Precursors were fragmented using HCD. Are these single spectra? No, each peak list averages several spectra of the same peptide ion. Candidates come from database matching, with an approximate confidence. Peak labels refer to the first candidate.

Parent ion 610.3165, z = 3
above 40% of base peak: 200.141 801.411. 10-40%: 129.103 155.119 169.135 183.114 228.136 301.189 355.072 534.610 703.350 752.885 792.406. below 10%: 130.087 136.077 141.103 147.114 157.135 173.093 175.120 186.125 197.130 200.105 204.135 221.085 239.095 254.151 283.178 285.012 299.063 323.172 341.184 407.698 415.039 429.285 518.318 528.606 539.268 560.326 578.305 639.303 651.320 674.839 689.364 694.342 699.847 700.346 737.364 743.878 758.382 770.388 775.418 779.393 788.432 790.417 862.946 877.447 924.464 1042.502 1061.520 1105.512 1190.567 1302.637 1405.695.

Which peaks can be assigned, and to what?
y1 = 147.114, y2 = 204.135, y3 = 301.189, y4 = 429.285, y5 = 560.326, y8 = 924.464, y9 = 1061.520, y12²⁺ = 674.839, y13 = 1405.695, y13²⁺ = 703.350, y14²⁺ = 752.885, y15²⁺ = 801.411, y15³⁺ = 534.610, b2 = 228.136, y1-H2O = 129.103, y1-NH3 = 130.087, y2-H2O = 186.125, y3-H2O = 283.178, y7-H2O = 792.406, y14-H2O²⁺ = 743.878, a2 = 200.141, internal-PV-CO = 169.135, internal-PV = 197.130, internal-PVG = 254.151, internal-PVGS = 341.184

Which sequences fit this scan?
NIPVGSTVHNVEMKPGK and a sodium ion in place of a proton (+21.982 Da), position not fixed by the fragments, probability 0.99